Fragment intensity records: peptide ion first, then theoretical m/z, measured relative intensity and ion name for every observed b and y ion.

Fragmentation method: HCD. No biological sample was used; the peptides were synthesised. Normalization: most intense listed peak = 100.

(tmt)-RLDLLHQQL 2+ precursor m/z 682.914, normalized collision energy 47
132.102  9 y1
364.237  19 b4(2+)
386.271  17 b1
420.779  12 b5(2+)
489.308  12 b6(2+)
499.355  5 b2
525.278  2 y4
553.338  6 b7(2+)
614.382  100 b3
727.466  41 b4
840.550  29 b5
977.609  6 b6

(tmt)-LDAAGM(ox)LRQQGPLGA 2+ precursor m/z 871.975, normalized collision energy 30
343.254  36 b1
357.213  16 y4
414.235  14 y5
458.281  100 b2
529.318  24 b3
600.355  25 b4
601.332  6 b9(2+)
657.377  11 b5
665.361  14 b10(2+)
670.352  6 y7
693.872  11 b11(2+)
742.398  6 b12(2+)
798.940  41 b13(2+)
826.453  20 y8
827.451  30 b14(2+)
917.496  6 b7
939.537  14 y9
1143.594  7 y11
1214.631  8 y12
1285.668  29 y13
1329.715  6 b10
1400.695  12 y14

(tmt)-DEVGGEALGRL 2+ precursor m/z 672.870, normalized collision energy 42
132.102  7 y1
288.203  10 y2
345.197  100 b1
458.309  7 y4
474.240  90 b2
529.346  36 y5
573.308  36 b3
607.322  14 b10(2+)
630.330  19 b4
658.388  2 y6
687.351  36 b5
715.410  5 y7
772.431  21 y8
816.394  79 b6
871.500  19 y9
887.431  71 b7
1000.542  38 y10
1057.536  10 b9